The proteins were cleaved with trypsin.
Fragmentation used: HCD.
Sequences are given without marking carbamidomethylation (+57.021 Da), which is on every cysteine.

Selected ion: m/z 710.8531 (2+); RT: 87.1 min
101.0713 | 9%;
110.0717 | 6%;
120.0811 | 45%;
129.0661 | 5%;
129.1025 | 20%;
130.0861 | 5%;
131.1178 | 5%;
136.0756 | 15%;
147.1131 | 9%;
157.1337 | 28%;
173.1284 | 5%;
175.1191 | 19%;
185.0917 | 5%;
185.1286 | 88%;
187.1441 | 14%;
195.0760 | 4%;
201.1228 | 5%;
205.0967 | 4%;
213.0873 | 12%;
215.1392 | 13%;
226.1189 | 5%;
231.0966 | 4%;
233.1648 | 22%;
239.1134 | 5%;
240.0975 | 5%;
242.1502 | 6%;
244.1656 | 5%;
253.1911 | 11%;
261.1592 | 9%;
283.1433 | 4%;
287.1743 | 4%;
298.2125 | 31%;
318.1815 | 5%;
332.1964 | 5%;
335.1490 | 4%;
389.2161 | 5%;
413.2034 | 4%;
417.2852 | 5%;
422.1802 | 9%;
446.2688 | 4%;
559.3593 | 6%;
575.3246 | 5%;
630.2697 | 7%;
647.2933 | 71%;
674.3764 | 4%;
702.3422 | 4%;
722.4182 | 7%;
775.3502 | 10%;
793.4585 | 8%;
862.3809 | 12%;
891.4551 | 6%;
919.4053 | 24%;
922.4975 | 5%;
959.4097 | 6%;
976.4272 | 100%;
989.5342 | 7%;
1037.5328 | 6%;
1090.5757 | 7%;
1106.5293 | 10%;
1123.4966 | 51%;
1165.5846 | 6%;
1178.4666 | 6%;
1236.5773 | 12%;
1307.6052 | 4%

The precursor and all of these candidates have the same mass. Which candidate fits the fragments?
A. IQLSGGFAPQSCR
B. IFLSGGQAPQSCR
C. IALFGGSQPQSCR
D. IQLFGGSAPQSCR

Choose C, IALFGGSQPQSCR.

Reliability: almost certain
Explained peaks:
976.4272	y9
185.1286	b2
647.2933	y5
1123.4966	y10
120.0811	immonium F
298.2125	b3
157.1337	a2
919.4053	y8
233.1648	internal LF-CO
175.1191	y1
862.3809	y7
1236.5773	y11
775.3502	y6
101.0713	immonium Q
422.1802	y3
261.1592	internal LF
630.2697	y5-NH3
226.1189	internal QP
318.1815	internal LFG
332.1964	internal ALF
389.2161	internal ALFG
205.0967	internal FG
335.1490	y2
702.3422	precursor-NH3++
1307.6052	y12